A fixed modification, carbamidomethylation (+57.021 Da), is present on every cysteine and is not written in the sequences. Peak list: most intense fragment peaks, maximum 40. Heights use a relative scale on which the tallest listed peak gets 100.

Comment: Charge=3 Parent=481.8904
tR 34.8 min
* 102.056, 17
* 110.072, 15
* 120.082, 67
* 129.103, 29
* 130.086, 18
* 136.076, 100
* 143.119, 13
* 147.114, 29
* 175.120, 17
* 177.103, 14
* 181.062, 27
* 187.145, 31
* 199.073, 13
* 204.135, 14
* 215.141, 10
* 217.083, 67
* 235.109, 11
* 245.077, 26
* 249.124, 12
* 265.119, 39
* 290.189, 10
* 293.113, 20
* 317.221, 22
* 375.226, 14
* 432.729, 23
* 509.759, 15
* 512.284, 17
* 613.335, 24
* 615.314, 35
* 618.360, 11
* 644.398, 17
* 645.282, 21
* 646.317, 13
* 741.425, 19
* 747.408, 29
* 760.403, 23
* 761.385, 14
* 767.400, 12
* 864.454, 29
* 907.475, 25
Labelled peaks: {"y1": 147.114, "y3": 375.226, "y4": 512.284, "y5": 613.335, "y6": 760.403, "y7": 907.475, "b2": 245.077, "y1-H2O": 129.103, "y1-NH3": 130.086, "y8-H2O²⁺": 509.759, "a2": 217.083, "int. FT": 249.124, "int. EY-CO": 265.119, "int. EY": 293.113, "immonium E": 102.056, "immonium H": 110.072, "immonium F": 120.082, "immonium Y": 136.076}
Suggested sequence: DEYEFFTHLDK (firm)
Modifications: none; Molecular formula: C67H90N14O22; Mass error: +9.7 ppm; From protein: Phenylalanine-4-hydroxylase (PAH, P00439); Species: Homo sapiens; Precursor neutral mass: 1442.649 Da; Order taken from the database: D1-E2, Y3-E4, L9-D10

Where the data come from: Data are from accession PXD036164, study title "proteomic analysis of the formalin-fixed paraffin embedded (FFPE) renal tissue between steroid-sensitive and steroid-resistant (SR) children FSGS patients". The material is from Homo sapiens. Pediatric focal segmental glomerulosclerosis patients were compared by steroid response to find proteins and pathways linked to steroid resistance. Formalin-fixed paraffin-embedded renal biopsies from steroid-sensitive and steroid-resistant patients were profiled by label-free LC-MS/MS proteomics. Experimental condition: material: kidney biopsy, formalin-fixed paraffin-embedded; clinical group: focal segmental glomerulosclerosis (children). Cleavage enzyme: trypsin. The spectra come from Q Exactive HF, and fragmentation was by HCD.